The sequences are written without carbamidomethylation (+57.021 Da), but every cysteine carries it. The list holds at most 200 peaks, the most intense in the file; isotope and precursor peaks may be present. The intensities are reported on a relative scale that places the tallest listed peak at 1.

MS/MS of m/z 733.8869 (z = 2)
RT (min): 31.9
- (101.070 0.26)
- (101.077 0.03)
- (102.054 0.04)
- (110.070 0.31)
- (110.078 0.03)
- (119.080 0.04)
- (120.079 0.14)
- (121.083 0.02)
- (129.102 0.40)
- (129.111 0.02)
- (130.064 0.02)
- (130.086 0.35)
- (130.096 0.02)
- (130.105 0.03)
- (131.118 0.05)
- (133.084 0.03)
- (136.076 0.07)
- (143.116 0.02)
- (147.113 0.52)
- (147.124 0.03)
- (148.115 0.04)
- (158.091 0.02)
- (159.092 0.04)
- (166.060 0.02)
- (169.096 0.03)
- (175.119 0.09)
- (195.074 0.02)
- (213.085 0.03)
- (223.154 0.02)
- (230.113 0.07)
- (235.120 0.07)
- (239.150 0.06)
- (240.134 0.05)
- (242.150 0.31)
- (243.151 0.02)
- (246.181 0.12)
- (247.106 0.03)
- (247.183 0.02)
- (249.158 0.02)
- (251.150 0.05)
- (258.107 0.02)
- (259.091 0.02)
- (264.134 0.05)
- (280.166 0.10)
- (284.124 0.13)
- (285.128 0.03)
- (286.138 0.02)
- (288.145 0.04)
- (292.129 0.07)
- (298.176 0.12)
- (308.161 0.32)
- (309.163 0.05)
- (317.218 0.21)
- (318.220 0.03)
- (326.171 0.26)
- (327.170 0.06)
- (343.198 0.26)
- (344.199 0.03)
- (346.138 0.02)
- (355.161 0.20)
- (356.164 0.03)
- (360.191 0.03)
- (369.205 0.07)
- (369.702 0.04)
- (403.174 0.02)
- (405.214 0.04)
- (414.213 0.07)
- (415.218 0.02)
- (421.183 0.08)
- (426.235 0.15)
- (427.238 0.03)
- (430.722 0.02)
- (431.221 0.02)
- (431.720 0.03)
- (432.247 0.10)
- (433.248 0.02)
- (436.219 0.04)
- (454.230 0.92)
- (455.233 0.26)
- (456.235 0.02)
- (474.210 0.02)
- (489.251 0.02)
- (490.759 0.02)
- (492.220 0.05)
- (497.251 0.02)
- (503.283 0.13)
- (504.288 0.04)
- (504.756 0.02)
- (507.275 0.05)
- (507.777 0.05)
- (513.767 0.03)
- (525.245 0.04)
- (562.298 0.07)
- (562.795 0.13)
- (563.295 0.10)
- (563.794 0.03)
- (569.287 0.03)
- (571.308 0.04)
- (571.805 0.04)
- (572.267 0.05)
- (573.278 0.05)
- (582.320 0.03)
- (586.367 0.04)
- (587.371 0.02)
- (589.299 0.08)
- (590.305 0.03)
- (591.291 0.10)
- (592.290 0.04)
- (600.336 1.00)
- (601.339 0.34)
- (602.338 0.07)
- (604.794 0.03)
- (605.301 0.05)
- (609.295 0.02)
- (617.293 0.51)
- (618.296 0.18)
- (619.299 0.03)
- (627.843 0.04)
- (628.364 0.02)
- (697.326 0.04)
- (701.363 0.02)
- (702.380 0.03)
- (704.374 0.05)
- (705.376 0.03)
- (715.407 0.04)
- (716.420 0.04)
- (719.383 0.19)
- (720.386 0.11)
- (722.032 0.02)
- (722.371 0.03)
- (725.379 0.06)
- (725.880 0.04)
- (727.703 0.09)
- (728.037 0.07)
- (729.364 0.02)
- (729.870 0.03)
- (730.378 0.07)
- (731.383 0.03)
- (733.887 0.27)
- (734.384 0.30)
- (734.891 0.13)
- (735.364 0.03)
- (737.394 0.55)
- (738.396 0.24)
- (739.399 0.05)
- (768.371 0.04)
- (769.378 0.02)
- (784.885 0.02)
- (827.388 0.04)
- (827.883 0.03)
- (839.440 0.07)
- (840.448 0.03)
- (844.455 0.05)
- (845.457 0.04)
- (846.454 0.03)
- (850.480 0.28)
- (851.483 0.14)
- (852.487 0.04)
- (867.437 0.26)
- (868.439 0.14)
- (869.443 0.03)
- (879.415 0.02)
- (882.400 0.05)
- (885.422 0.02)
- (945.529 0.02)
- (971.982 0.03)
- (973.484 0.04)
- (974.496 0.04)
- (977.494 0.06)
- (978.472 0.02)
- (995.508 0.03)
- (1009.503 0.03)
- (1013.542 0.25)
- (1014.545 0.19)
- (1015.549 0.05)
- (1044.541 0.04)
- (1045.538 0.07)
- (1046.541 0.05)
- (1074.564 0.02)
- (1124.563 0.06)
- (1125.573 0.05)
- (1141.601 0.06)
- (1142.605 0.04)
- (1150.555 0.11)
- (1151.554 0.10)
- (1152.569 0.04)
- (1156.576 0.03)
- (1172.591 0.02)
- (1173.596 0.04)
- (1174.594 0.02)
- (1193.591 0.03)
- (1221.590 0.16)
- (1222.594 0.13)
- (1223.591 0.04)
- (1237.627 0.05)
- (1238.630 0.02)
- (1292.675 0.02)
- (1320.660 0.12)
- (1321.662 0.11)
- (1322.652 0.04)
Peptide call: (-17.03)-QTIQYIHPADAVK (confidence 99%)
Chemical formula: C67H103N17O20; Precursor error: +1.9 ppm; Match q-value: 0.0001; Species: Mus musculus; Measured neutral mass: 1465.759 Da
Peak assignments:
* 147.113 = y1+ +K
* 246.181 = y2+ +V
* 317.218 = y3+ +A
* 432.247 = y4+ +D
* 503.283 = y5+ +A
* 600.336 = y6+ +P
* 737.394 = y7+ +H
* 369.205 = y7++
* 850.480 = y8+ +I
* 1013.542 = y9+ +Y
* 507.275 = y9++
* 1141.601 = y10+ +Q
* 571.308 = y10++
* 627.843 = y11++ +I
* 213.085 = b2+ +(-17.03)-QT
* 326.171 = b3+ +I
* 454.230 = b4+ +Q
* 617.293 = b5+ +Y
* 730.378 = b6+ +I
* 867.437 = b7+ +H
* 1150.555 = b10+ +PAD
* 1221.590 = b11+ +A
* 1320.660 = b12+ +V
* 129.102 = y1-H2O+
* 130.086 = y1-NH3+
* 582.320 = y6-H2O+
* 719.383 = y7-H2O+
* 360.191 = y7-H2O++
* 562.298 = y10-H2O++
* 562.795 = y10-NH3++
* 195.074 = b2-H2O+
* 308.161 = b3-H2O+
* 436.219 = b4-H2O+
* 298.176 = a3+
* 426.235 = a4+
* 589.299 = a5+
* 702.380 = a6+
* 839.440 = a7+
* 1193.591 = a11+
* 725.379 = prec-NH3++
* 733.887 = prec++
* 169.096 = int(PA)
* 223.154 = int(IH-CO)
* 235.120 = int(HP)
* 242.150 = int(IQ)
* 251.150 = int(IH)
* 258.107 = int(ADA)
* 264.134 = int(QY-CO)
* 284.124 = int(PAD)
* 286.138 = int(DAV)
* 292.129 = int(QY)
* 343.198 = int(TIQ)
* 355.161 = int(PADA)
* 405.214 = int(IQY)
* 414.213 = int(YIH)
* 421.183 = int(HPAD)
* 101.070 = Q immonium
* 110.070 = H immonium
* 136.076 = Y immonium
* 148.115 = y1+ iso1
* 243.151 = int(IQ) iso1
* 247.183 = y2+ iso1
* 285.128 = int(PAD) iso1
* 309.163 = b3-H2O+ iso1
* 318.220 = y3+ iso1
* 344.199 = int(TIQ) iso1
* 356.164 = int(PADA) iso1
* 415.218 = int(YIH) iso1
* 427.238 = a4+ iso1
* 433.248 = y4+ iso1
* 455.233 = b4+ iso1
* 456.235 = b4+ iso2
* 504.288 = y5+ iso1
* 507.777 = y9++ iso1
* 563.295 = y10-NH3++ iso1
* 563.794 = y10-NH3++ iso2
* 571.805 = y10++ iso1
* 590.305 = a5+ iso1
* 601.339 = y6+ iso1
* 602.338 = y6+ iso2
* 618.296 = b5+ iso1
* 619.299 = b5+ iso2
* 720.386 = y7-H2O+ iso1
* 725.880 = prec-NH3++ iso1
* 731.383 = b6+ iso1
* 734.384 = prec++ iso1
* 734.891 = prec++ iso2
* 738.396 = y7+ iso1
* 739.399 = y7+ iso2
* 840.448 = a7+ iso1
* 851.483 = y8+ iso1
* 852.487 = y8+ iso2
* 868.439 = b7+ iso1
* 869.443 = b7+ iso2
* 1014.545 = y9+ iso1
* 1015.549 = y9+ iso2
* 1142.605 = y10+ iso1
* 1151.554 = b10+ iso1
* 1222.594 = b11+ iso1
* 1223.591 = b11+ iso2
* 1321.662 = b12+ iso1
Apparently also in the isolation window: QKENIQHFQAEEEANLLR [z=3] - y1+ 175.119, y5+ 586.367, y6+ 715.407, y7+ 844.455, y10+ 1172.591

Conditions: The origin of the sample is Mus musculus. The digest was prepared with trypsin. Data were collected with HCD fragmentation on Q Exactive.